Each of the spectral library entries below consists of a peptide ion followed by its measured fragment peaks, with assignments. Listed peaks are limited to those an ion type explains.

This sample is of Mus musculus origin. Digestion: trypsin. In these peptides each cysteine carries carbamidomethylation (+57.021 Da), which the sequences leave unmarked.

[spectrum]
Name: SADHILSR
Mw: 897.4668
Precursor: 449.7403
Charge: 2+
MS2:
| 110.072 | 595 | = H immonium
| 112.087 | 62 | = R-NH3 immonium
| 131.081 | 563 | = a2
| 158.092 | 60 | = y1-NH3
| 159.076 | 268 | = b2
| 175.119 | 523 | = y1
| 245.123 | 74 | = y2-NH3
| 262.151 | 213 | = y2
| 274.102 | 60 | = b3
| 313.191 | 906 | = y5(2+)
| 324.130 | 63 | = internal-ADH
| 358.207 | 52 | = y3-NH3
| 361.700 | 123 | = y6-H2O(2+)
| 362.196 | 39 | = y6-NH3(2+)
| 366.175 | 66 | = internal-DHI
| 370.706 | 414 | = y6(2+)
| 375.234 | 799 | = y3
| 383.167 | 255 | = a4
| 393.149 | 60 | = b4-H2O
| 397.220 | 87 | = y7-H2O(2+)
| 406.225 | 204 | = y7(2+)
| 411.162 | 337 | = b4
| 440.736 | 176 | = prec-H2O(2+)
| 488.319 | 1000 | = y4
| 496.252 | 98 | = a5
| 506.235 | 34 | = b5-H2O
| 524.247 | 133 | = b5
| 625.377 | 436 | = y5
| 637.332 | 40 | = b6
| 722.395 | 32 | = y6-H2O
| 740.403 | 375 | = y6
Probability: 0.99